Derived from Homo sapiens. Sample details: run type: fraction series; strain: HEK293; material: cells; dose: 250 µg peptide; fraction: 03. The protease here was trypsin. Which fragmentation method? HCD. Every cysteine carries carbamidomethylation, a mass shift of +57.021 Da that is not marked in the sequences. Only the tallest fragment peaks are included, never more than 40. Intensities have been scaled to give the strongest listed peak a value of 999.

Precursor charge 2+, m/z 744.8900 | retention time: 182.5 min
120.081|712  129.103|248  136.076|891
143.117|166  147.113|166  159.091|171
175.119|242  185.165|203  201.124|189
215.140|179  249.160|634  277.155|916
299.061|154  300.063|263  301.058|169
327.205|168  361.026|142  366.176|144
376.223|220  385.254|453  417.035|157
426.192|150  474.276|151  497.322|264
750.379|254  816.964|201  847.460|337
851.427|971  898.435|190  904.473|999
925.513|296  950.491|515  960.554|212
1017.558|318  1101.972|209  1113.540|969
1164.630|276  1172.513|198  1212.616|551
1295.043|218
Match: IYVYVTSYDPLR (high, 99%)
Modified residues: none
Formula: C71H105N15O20
Calculated monoisotopic mass: 1487.7660 Da
Cleavages seen: 7 of 11
Source protein: Tubulin monoglutamylase TTLL4 (TTLL4, Q14679)
Location: 767-778
Residues whose order the peaks leave open: I1-Y2, S7-D9, P10-L11
Marked peaks: 136.076 is imm(Y); 175.119 is y1; 201.124 is internal-VT; 249.160 is a2; 277.155 is b2; 376.223 is b3; 385.254 is y3; 750.379 is y6; 851.427 is y7; 950.491 is y8; 1212.616 is y10